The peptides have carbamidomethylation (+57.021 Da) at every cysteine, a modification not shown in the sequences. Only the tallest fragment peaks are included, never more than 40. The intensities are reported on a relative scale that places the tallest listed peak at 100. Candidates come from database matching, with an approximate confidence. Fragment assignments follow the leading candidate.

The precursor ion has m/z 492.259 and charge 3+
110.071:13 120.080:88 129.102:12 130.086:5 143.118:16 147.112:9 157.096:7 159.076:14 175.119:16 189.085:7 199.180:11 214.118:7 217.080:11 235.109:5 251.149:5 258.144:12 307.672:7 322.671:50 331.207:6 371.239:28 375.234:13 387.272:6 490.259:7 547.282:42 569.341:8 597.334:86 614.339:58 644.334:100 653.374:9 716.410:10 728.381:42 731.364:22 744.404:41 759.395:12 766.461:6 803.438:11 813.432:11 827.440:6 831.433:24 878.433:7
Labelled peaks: y_1 at 175.119, y_3 at 375.234, y_4 at 490.259, y_5 at 547.282, y_6 at 644.334, y_6²⁺ at 322.671, y_7 at 731.364, y_8 at 878.433, b_3 at 371.239, b_5 at 597.334, b_6 at 744.404, b_7 at 831.433, a_5 at 569.341, a_6 at 716.410, a_7 at 803.438, int(DT-CO) at 189.085, int(DT) at 217.080, int(FS) at 235.109, immonium F at 120.080
Sequence: RTLPEFSPGDTVR (prob. 99%)
Modified residues: none
Monoisotopic mass: 1473.7576 Da
Share of listed intensity explained: 68%
Neutral mass: 1473.755 Da

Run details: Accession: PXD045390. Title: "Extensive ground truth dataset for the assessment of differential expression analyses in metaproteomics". The digesting enzyme was trypsin. Instrument used: Orbitrap Exploris 480. Fragmentation used: HCD.